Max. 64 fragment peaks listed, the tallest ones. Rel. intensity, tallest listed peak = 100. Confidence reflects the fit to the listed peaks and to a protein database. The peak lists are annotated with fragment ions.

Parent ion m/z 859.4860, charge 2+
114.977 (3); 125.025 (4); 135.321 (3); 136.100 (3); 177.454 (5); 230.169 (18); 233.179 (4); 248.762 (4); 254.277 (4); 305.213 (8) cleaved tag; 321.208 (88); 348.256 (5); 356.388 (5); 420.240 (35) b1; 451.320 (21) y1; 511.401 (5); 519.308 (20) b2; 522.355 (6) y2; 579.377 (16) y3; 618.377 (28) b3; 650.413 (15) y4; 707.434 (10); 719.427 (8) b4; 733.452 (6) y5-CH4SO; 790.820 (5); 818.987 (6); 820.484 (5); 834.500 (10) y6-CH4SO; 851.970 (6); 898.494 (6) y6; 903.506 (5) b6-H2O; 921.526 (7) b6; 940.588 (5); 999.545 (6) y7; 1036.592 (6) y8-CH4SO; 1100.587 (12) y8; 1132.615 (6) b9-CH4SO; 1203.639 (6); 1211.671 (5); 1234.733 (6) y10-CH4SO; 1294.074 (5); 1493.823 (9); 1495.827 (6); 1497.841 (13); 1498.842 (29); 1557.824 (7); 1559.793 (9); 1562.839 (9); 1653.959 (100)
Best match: (tmtpro)-DVVTTTM(ox)AGAK(tmtpro)
Reliability: 99%
Monoisotopic mass: 1716.9577 Da
Error: -0.2 ppm
Intensity explained: 37%
Organism: Mus musculus
Residues the ladder does not order: none

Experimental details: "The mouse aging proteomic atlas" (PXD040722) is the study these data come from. This sample is of Mus musculus origin. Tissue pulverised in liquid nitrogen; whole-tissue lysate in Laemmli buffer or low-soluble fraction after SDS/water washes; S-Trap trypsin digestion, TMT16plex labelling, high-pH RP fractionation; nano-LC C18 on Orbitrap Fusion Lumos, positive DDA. The digesting enzyme was trypsin. What were the spectra measured on? Orbitrap Fusion Lumos.